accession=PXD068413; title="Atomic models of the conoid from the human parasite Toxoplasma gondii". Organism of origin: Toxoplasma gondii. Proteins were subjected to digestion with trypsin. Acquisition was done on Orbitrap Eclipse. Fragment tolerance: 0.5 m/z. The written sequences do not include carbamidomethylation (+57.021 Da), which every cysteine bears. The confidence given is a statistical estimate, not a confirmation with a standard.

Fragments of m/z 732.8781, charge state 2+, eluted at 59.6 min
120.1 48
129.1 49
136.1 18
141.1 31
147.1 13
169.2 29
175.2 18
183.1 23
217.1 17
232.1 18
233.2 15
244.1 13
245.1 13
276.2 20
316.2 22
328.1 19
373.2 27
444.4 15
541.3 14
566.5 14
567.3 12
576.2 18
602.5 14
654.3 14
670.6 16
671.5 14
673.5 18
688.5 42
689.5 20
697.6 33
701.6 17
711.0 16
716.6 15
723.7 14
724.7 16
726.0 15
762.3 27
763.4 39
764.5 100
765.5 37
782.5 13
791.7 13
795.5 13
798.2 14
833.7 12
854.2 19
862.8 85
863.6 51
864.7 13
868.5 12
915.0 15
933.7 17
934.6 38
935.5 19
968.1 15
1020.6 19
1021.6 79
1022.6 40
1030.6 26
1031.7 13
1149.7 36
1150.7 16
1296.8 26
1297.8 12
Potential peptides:
#1 APFQSGLPVYQ(+0.98)TR [weak, 55%]
#2 APFQ(+0.98)SGLPVYQTR [very weak, 10%]
Neutral mass: 1463.742 Da
What each peak is (first sequence): 175.2 y1; 276.2 y2; 764.5 y6; 934.6 y8; 1021.6 y9; 1149.7 y10; 1296.8 y11; 697.6 y12++; 169.2 b2; 316.2 b3; 444.4 b4; 688.5 y12-H2O++; 141.1 a2; 120.1 immonium F; 136.1 immonium Y; 765.5 y6 M+1; 935.5 y8 M+1; 1022.6 y9 M+1; 1150.7 y10 M+1; 1297.8 y11 M+1